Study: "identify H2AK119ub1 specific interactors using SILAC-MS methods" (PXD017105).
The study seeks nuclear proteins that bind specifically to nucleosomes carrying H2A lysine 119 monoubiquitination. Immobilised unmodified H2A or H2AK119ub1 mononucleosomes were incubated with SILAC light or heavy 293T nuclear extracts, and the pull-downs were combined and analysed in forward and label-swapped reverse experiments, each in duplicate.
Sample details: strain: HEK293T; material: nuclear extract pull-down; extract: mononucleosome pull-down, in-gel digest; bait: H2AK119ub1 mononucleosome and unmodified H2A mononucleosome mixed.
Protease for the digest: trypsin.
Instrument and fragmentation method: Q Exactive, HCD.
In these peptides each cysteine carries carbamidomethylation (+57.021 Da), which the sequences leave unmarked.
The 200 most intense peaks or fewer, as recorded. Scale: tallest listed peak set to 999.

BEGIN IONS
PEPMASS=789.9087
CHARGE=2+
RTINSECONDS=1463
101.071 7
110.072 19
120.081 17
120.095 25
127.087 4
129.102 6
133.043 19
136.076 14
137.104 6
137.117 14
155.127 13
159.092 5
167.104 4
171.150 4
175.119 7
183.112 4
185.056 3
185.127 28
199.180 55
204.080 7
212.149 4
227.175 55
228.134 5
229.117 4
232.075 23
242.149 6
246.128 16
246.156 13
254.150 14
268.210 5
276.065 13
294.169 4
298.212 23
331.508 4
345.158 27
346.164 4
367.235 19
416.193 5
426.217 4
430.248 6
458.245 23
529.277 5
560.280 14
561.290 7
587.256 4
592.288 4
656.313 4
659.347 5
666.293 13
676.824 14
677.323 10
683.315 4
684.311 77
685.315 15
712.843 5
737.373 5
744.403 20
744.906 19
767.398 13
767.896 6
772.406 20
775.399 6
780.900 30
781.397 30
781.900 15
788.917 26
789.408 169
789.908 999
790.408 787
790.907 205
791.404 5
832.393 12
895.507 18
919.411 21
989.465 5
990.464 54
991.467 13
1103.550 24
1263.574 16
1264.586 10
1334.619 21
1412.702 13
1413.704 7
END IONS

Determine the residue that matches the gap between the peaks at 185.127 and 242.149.
Gap of 57.022 observed, consistent with residue mass 57.021 for glycine (G).

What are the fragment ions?
ion	m/z
imm Q	101.071
imm C(cam)	133.043
y1	185.127
a2	199.180
internal AC-CO	204.080
b2	227.175
internal AC	232.075
y2	242.149
internal SR[Label:13C(6)15N(4)]	254.150
b3	298.212
internal LAC	345.158
internal LAC isotope	346.164
internal ACIA	416.193
a4	430.248
b4	458.245
y5	587.256
y12++	676.824
y12++ isotope	677.323
y6	684.311
y6 isotope	685.315
p-H2O++	780.900
p-H2O++ isotope	781.397
p-H2O++ 2nd isotope	781.900
p++	789.908
p++ isotope	790.408
p++ 2nd isotope	790.907
p++ 3rd isotope	791.404
b8	895.507
y12-H2O	1334.619

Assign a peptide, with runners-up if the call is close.
LLACIASR[Label:13C(6)15N(4)]PGQCGR[Label:13C(6)15N(4)]
Estimated probability: 99%

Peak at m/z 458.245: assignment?
Peak at m/z 458.245, assigned b4: the first 4 residues (LLAC), charge 1+.